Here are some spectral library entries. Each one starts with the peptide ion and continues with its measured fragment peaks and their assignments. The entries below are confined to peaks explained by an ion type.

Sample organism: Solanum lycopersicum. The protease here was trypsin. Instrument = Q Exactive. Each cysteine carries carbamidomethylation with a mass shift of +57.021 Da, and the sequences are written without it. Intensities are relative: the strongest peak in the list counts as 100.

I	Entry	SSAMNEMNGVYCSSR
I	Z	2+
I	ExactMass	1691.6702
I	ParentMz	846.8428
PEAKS
136.076(15) imm Y, 228.098(80) b3-H2O, 246.109(24) b3, 349.185(15) y3, 509.212(13) y4,
672.277(85) y5, 828.366(68) y7, 942.407(100) y8, 1073.445(91) y9, 1202.495(50) y10,
1316.545(78) y11
Estimated confidence: 99%

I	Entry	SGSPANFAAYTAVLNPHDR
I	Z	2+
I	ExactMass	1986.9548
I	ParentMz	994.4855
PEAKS
175.119(17) y1, 283.141(60) int(PAN), 524.257(33) y4, 751.380(22) y6, 850.451(27) y7,
1022.529(44) y9, 1185.610(72) y10, 1256.644(60) y11, 1327.673(100) y12, 1474.722(30) y13
Estimated confidence: 99%

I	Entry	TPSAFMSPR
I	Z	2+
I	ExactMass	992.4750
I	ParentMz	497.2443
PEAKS
120.081(16) imm F, 157.098(11) int(PS-CO), 167.081(7) int(PS-H2O), 171.113(29) a2, 175.119(14) y1,
185.092(9) int(PS), 199.108(18) b2, 238.118(9) int(PSA-H2O), 255.145(16) y2-NH3, 256.129(7) int(PSA),
268.129(9) b3-H2O, 272.171(6) y2, 339.167(5) b4-H2O, 342.178(7) y3-NH3, 359.203(15) y3,
446.724(11) y8^2+, 490.245(26) y4, 637.312(43) y5, 708.350(44) y6, 777.372(7) y7-H2O,
795.382(100) y7, 892.439(9) y8
Estimated confidence: 99%

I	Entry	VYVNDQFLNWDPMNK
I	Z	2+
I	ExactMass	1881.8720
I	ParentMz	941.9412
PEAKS
129.102(10) y1-H2O, 136.076(43) imm Y, 147.113(8) y1, 214.119(7) int(VN), 235.144(63) a2,
244.131(7) y2-NH3, 261.155(23) y2, 263.139(55) b2, 329.147(7) int(VND), 343.144(11) int(PMN),
358.137(10) int(NDQ), 392.196(4) y3, 489.249(100) y4, 505.203(7) int(NDQF), 604.279(22) y5,
790.356(8) y6, 904.399(18) y7, 1017.475(18) y8, 1164.553(15) y9, 1275.575(4) y10-NH3,
1521.681(11) y12, 1620.758(4) y13
Estimated confidence: 99%